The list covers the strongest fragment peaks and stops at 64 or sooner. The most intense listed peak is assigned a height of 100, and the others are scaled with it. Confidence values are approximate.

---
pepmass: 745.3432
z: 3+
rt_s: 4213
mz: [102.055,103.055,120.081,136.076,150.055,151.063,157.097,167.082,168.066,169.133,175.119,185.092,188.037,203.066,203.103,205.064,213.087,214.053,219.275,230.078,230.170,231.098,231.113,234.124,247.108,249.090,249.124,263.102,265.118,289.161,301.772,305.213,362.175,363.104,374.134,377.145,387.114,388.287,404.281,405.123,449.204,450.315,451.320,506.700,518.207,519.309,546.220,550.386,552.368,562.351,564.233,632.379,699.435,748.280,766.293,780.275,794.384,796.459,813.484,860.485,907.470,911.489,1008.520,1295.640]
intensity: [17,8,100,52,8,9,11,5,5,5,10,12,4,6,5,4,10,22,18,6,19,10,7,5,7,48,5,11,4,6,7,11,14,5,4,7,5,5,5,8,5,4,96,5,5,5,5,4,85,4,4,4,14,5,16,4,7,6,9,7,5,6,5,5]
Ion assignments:
451.320,y1 +K(+304.21)
552.368,y2 +T
699.435,y3 +F
813.484,y4 +N
249.090,b2 +TM(+15.99)
362.175,b3 +I
449.204,b4 +S
564.233,b5 +D
766.293,b7 +SD
796.459,y4-NH3
185.092,b2-CH4SO
546.220,b5-H2O
748.280,b7-H2O
203.066,int. SD
203.103,int. TE-CO
213.087,int. TE-H2O
230.078,int. DN
231.098,int. TE
231.113,int. FT-H2O
247.108,int. YT-H2O
249.124,int. FT
263.102,int. FD
265.118,int. YT
377.145,int. FDN
405.123,int. SDSD
102.055,imm. E
120.081,imm. F
136.076,imm. Y
305.213,cleaved tag
Best candidate: TM(+15.99)ISDSDYTEFDNFTK(+304.21), 99%
Precursor error: +0.9 ppm; Bonds covered: 9 of 15; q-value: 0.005; Measured neutral mass: 2233.008 Da

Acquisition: The sample was obtained from Arabidopsis thaliana. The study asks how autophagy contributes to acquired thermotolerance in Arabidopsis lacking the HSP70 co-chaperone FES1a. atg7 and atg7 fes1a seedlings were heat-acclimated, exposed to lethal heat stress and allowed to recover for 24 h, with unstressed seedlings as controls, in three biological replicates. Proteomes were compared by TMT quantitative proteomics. Sample details: material: seedlings; medium: MS solid medium. Enzyme: trypsin. Tandem mass spectra were obtained on Q Exactive HF by means of HCD fragmentation.